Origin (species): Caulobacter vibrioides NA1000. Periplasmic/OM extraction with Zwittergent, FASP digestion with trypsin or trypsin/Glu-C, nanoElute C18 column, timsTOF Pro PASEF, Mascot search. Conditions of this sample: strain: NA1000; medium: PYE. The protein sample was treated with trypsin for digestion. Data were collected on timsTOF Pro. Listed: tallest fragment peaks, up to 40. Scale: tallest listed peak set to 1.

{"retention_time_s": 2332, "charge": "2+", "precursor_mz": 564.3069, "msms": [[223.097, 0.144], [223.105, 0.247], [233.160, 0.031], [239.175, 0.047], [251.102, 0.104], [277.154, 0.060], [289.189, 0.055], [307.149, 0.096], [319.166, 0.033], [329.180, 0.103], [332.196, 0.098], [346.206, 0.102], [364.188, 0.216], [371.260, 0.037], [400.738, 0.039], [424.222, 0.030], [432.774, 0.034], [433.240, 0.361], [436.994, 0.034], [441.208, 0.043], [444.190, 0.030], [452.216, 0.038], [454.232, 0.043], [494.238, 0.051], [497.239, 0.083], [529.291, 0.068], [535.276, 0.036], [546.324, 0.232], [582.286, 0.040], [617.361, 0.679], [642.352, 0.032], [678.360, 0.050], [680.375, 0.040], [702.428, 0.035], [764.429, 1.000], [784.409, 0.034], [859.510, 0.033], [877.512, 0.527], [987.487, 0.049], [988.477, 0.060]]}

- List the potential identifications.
  1. SYLFALSQAK - 0.99

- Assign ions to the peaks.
  y7 (764.429) | y6 (617.361) | y8 (877.512) | y4 (433.240) | a2 (223.105) | y5 (546.324) | b3 (364.188) | b2 (251.102) | y3-NH3 (329.180) | y3 (346.206) | internal LFA (332.196) | y5-NH3 (529.291) | internal YL (277.154) | b5 (582.286) | internal YLF (424.222)

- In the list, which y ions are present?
  y3, y4, y5, y6, y7 and y8.

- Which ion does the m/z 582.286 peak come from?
  Identity of m/z 582.286: b5 - the first 5 residues (SYLFA), charge 1+.

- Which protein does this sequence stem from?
  OmdA-family protein (CCNA_01299, A0A0H3C7M3), residues 174 to 183.